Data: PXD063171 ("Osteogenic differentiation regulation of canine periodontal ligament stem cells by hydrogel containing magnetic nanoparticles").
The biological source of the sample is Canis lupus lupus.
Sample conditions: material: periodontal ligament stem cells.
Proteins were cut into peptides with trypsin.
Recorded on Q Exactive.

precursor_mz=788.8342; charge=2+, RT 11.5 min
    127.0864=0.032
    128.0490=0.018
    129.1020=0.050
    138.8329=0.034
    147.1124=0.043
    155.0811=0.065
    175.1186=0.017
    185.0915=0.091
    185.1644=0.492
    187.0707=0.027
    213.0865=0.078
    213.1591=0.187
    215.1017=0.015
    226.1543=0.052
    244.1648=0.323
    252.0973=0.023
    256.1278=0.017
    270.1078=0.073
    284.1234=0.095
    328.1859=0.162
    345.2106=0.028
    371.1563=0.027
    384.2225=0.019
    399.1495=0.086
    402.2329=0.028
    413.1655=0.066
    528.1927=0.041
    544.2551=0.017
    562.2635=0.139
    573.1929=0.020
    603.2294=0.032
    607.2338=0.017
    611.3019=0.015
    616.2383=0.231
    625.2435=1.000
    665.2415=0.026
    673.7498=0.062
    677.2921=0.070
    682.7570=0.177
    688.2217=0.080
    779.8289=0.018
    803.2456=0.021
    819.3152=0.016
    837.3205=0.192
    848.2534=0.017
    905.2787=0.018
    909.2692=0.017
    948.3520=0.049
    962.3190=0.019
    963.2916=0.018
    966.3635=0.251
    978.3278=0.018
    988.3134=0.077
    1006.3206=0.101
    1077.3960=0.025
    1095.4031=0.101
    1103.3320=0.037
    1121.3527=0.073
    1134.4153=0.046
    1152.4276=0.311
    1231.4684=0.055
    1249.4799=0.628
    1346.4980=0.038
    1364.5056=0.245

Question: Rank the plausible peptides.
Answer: LVDPGEEC(cam)DC(cam)GTPK
Posterior probability: 99%

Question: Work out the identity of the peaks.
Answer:
* 147.11 = y1+
* 244.16 = y2+
* 345.21 = y3+
* 402.23 = y4+
* 562.26 = y5+
* 677.29 = y6+
* 837.32 = y7+
* 966.36 = y8+
* 1095.40 = y9+
* 1152.43 = y10+
* 1249.48 = y11+
* 625.24 = y11++
* 1364.51 = y12+
* 682.76 = y12++
* 213.16 = b2+
* 328.19 = b3+
* 611.30 = b6+
* 129.10 = y1-H2O+
* 226.15 = y2-H2O+
* 384.22 = y4-H2O+
* 544.26 = y5-H2O+
* 819.32 = y7-H2O+
* 948.35 = y8-H2O+
* 1077.40 = y9-H2O+
* 1134.42 = y10-H2O+
* 1231.47 = y11-H2O+
* 616.24 = y11-H2O++
* 1346.50 = y12-H2O+
* 673.75 = y12-H2O++
* 185.16 = a2+
* 779.83 = precursor-H2O++
* 127.09 = internal PG-CO
* 155.08 = internal PG
* 185.09 = internal DP-CO
* 187.07 = internal GE
* 213.09 = internal DP
* 215.10 = internal VD
* 256.13 = internal GTP
* 270.11 = internal DPG
* 284.12 = internal PGE
* 399.15 = internal DPGE
* 413.17 = internal PGEE
* 573.19 = internal PGEEC(cam)
* 688.22 = internal PGEEC(cam)D